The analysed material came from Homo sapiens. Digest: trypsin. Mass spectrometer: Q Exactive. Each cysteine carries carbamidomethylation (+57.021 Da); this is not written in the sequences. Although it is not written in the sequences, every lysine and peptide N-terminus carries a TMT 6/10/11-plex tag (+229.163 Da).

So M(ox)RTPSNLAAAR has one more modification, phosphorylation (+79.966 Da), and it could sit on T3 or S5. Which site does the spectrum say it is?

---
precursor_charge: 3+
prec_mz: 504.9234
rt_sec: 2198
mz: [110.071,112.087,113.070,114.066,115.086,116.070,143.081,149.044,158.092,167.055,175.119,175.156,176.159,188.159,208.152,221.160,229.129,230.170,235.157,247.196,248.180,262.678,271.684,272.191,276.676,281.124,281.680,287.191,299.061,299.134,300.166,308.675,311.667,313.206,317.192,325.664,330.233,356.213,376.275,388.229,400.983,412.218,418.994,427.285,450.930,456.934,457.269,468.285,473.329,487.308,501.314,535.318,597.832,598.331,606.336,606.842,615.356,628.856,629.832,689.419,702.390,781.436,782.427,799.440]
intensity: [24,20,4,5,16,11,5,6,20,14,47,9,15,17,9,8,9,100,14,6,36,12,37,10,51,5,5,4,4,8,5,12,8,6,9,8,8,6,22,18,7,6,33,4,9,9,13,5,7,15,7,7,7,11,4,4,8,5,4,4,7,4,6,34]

Modified at T3: M(ox)RT(ph)PSNLAAAR. On the basis of y7 at 702.390 and y8 at 799.440, the site that fits is T3, not S5.

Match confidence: secure, 99%
Ion assignments:
112.087: imm. R-NH3
158.092: y1-NH3
175.119: y1
229.129: y2-NH3
230.170: intact tag
281.124: int PSN-H2O
299.134: int PSN
300.166: y3-NH3
308.675: b3-H3PO4^2
317.192: y3
388.229: y4
412.218: int PSNL
501.314: y5
598.331: y6-NH3
615.356: y6
702.390: y7
781.436: y8-H2O
799.440: y8